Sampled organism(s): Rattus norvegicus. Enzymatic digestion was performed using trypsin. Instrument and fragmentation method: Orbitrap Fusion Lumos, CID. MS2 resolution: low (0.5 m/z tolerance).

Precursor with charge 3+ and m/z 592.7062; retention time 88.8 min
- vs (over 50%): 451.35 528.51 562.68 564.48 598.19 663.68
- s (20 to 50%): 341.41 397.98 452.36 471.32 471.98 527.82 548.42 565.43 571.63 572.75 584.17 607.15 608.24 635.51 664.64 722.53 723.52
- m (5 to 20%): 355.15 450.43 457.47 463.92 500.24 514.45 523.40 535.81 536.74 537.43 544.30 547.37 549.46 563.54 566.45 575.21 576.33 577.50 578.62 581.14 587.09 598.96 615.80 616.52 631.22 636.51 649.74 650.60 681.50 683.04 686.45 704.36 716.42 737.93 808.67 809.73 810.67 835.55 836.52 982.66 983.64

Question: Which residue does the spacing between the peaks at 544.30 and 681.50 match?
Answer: It works out to 137.20, which fits histidine (H) (residue mass 137.06).

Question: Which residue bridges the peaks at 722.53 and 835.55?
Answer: A residue mass of 113.08, that of leucine or isoleucine (L/I), matches the observed gap of 113.02.

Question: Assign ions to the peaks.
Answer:
- y1 +K[TMTpro], 451.35
- y2 +L, 564.48
- y3 +A, 635.51
- y4 +S, 722.53
- y5 +L, 835.55
- y6 +F, 982.66
- y7++ +I, 548.42
- b3 +[TMTpro]-APA, 544.30
- b4 +H, 681.50
- b4++, 341.41
- b5++ +I, 397.98
- b6++ +F, 471.32
- b7++ +L, 527.82
- b8++ +S, 571.63
- b9++ +A, 607.15
- b10++ +L, 663.68
- y1 iso1, 452.36
- y2 iso1, 565.43
- y3 iso1, 636.51
- y5 iso1, 836.52

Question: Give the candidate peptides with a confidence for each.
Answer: [TMTpro]-APAHIFLSALK[TMTpro]
Confidence: 99%

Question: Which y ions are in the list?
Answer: y1, y2, y3, y4, y5, y6 and y7.

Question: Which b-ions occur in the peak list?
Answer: b3, b4, b5, b6, b7, b8, b9 and b10.

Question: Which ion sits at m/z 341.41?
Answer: The m/z 341.41 peak is b4++, meaning the first 4 residues (APAH), charge 2+.

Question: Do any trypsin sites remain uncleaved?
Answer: The peptide contains none.